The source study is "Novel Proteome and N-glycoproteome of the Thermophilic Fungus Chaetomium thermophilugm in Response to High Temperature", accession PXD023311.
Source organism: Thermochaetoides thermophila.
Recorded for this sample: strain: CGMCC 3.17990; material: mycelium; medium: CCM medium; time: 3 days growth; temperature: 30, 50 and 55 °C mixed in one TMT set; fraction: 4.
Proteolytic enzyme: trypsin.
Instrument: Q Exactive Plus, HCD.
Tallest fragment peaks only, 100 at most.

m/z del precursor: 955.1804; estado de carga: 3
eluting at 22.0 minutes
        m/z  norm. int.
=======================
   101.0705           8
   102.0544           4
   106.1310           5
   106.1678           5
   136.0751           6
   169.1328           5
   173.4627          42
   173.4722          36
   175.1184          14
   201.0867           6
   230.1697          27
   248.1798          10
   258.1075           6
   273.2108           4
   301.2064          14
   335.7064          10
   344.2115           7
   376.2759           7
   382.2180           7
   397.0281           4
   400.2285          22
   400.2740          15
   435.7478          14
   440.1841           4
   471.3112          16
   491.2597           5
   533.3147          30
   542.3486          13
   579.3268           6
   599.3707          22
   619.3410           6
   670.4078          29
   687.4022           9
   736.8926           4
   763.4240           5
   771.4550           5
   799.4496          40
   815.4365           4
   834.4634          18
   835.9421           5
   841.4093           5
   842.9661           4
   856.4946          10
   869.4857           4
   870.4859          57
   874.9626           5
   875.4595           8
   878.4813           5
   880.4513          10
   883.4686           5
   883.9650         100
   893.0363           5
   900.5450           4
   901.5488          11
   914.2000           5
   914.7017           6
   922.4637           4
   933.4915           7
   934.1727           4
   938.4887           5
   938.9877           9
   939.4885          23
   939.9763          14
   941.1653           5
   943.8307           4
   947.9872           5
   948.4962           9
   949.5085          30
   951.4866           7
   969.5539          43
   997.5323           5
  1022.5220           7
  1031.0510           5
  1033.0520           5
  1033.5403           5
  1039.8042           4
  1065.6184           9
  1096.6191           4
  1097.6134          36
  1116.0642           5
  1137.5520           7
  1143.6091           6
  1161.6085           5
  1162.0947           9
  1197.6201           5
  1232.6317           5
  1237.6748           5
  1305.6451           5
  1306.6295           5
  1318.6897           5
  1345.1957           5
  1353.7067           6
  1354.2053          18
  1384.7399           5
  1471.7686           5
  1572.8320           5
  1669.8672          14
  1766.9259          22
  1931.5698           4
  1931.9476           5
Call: (tmt)-AVAAGAEAVQPPTSFGDK(tmt)ETGFVR (prob. 99%)
Elemental formula: C122[13C]8H205N31[15N]2O39
Calculated mass: 2862.5282 Da
Error: -3.1 ppm
Share of listed intensity explained: 59%
Bond coverage: 18 of 23
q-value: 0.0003
Protein: 4-hydroxyphenylpyruvate dioxygenase (CTHT_0002700, G0RZE7)
Location: 130-153
Organism: Chaetomium thermophilum
Neutral mass: 2862.519 Da
Order not shown by the fragments: G16-D17, K18-E19, T20-V23
Fragment ions: immonium Q at 101.07, immonium E at 102.05, y1+ at 175.12, internal AE at 201.09, intact tag at 230.17, internal GAE at 258.11, a1+ at 273.21, b1+ at 301.21, b2+ at 400.27, b3+ at 471.31, y7++ at 533.31, b4+ at 542.35, y5+ at 579.33, b5+ at 599.37, y9++ at 619.34, b6+ at 670.41, a7+ at 771.46, b7+ at 799.45, b8+ at 870.49, y14-H2O++ at 874.96, y14-NH3++ at 875.46, y14++ at 883.97, y15-H2O++ at 938.99, y15-NH3++ at 939.49, y15++ at 947.99, y15++ iso1 at 948.50, parent-NH3+++ at 949.51, b9+ at 969.55, y16++ at 997.53, y17++ at 1033.05, y7+ at 1065.62, b10+ at 1097.61, y20++ at 1161.61, y22++ at 1232.63, y9+ at 1237.67, y10+ at 1384.74, y11+ at 1471.77, y12+ at 1572.83, y13+ at 1669.87, y14+ at 1766.93